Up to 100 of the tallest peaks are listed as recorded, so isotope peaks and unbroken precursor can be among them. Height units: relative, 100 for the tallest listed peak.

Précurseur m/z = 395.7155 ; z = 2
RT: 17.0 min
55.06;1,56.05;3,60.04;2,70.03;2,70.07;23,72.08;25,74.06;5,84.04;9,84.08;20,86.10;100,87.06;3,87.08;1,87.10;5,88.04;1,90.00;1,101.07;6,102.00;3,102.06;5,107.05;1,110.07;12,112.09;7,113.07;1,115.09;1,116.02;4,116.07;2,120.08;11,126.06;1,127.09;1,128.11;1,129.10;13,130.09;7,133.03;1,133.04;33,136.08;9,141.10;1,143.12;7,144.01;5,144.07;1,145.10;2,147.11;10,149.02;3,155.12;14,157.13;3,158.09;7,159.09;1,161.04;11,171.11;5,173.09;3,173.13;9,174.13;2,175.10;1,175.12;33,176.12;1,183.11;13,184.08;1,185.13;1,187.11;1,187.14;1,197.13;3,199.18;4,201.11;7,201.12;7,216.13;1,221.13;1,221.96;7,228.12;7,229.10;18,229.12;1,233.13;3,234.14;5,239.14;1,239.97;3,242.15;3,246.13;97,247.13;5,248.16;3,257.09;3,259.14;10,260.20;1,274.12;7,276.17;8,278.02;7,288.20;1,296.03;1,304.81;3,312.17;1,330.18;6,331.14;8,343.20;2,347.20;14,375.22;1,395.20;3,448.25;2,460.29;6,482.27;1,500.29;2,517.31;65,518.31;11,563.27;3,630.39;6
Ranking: {"C[Carbamidomethyl]LGLATR": "secure, 98%"}
PTMs: carbamidomethylation on C1; Elemental formula: C32H59N11O10S; Calculated mass: 789.4167 Da; Mass error: -0.3 ppm
Matched peaks: 86.10 = immonium L/I, 246.13 = a2, 517.31 = y5, 133.04 = a1, 175.12 = y1, 347.20 = y3, 518.31 = y5 isotope, 259.14 = y2-NH3, 331.14 = b3, 276.17 = y2, 112.09 = immonium R-NH3, 158.09 = y1-NH3, 143.12 = LG-CO internal, 274.12 = b2, 630.39 = y6, 330.18 = y3-NH3, 460.29 = y4, 247.13 = a2 isotope, 171.11 = LG internal, 74.06 = immonium T, 87.10 = immonium L/I isotope, 173.09 = AT internal, 242.15 = GLA internal, 157.13 = LA-CO internal, 500.29 = y5-NH3, 145.10 = AT-CO internal, 343.20 = GLAT internal, 185.13 = LA internal, 176.12 = y1 isotope

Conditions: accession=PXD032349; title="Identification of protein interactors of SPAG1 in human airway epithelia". This sample is of Homo sapiens origin. Protease: trypsin. Spectra from Q Exactive HF, fragmentation method HCD.